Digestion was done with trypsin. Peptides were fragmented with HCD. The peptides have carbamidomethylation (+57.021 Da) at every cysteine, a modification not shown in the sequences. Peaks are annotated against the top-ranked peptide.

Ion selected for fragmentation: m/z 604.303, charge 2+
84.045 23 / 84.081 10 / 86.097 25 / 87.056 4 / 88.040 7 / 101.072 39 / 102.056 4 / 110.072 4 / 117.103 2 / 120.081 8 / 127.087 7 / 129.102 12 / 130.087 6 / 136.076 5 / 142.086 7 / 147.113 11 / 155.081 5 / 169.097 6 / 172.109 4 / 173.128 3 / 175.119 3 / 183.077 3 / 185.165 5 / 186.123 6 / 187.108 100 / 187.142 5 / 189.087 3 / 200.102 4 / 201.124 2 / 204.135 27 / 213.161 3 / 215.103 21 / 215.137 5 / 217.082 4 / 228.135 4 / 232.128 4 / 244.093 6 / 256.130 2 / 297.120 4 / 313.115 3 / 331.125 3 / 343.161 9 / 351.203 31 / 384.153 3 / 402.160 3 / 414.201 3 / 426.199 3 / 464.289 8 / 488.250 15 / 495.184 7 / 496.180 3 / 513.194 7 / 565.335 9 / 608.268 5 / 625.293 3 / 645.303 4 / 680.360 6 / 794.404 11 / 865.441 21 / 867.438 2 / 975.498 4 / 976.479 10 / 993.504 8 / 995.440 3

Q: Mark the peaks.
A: y1 = 147.113, y2 = 204.135, y3 = 351.203, y4 = 464.289, y5 = 565.335, y6 = 680.360, y7 = 794.404, y8 = 865.441, y9 = 993.504, b2 = 215.103, b3 = 343.161, b4 = 414.201, y1-H2O = 129.102, y1-NH3 = 130.087, y2-H2O = 186.123, y9-H2O = 975.498, y9-NH3 = 976.479, y9-H2O++ = 488.250, a1 = 88.040, a2 = 187.108, int(QA-CO) = 172.109, int(TL-CO) = 187.142, int(DT-CO) = 189.087, int(QA) = 200.102, int(TL) = 215.137, int(DT) = 217.082, int(VQ) = 228.135, int(NDT-H2O) = 313.115, int(NDT) = 331.125, int(ANDT) = 402.160, imm. Q-NH3 = 84.045, imm. K-NH3 = 84.081, imm. L/I = 86.097, imm. N = 87.056, imm. Q = 101.072, imm. F = 120.081

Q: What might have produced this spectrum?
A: DVQANDTLFGK
Match probability: 99%

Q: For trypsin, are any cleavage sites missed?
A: Count: 0.

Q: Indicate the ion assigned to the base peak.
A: The peak at m/z 187.108 comes from a2, that is, the first 2 residues (DV), charge 1+, minus CO.